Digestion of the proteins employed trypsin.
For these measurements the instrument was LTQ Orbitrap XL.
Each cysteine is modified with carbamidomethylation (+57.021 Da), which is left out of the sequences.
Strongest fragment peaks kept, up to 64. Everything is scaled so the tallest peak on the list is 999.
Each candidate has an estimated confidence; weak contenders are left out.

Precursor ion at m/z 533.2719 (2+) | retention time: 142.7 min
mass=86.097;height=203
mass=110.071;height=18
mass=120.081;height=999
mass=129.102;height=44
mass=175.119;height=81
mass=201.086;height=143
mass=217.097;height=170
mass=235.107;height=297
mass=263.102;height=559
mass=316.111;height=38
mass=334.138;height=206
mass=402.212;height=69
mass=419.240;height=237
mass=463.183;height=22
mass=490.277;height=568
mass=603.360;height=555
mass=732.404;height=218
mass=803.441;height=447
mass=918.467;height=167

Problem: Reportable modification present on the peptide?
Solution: Negative.

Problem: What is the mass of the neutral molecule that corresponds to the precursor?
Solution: Computed: 1064.529 Da. Method: (m/z − 1.00728) × 2.

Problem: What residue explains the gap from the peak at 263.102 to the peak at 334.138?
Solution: The residue matching the gap of 71.036 is alanine (A), residue mass 71.037.

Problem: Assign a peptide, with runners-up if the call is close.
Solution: FDAEIAPFR (99%)

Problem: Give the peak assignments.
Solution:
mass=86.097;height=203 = imm L/I
mass=110.071;height=18 = ?
mass=120.081;height=999 = imm F
mass=129.102;height=44 = ?
mass=175.119;height=81 = y1+
mass=201.086;height=143 = internal AE
mass=217.097;height=170 = ?
mass=235.107;height=297 = a2+
mass=263.102;height=559 = b2+
mass=316.111;height=38 = internal DAE
mass=334.138;height=206 = b3+
mass=402.212;height=69 = y3-NH3+
mass=419.240;height=237 = y3+
mass=463.183;height=22 = b4+
mass=490.277;height=568 = y4+
mass=603.360;height=555 = y5+
mass=732.404;height=218 = y6+
mass=803.441;height=447 = y7+
mass=918.467;height=167 = y8+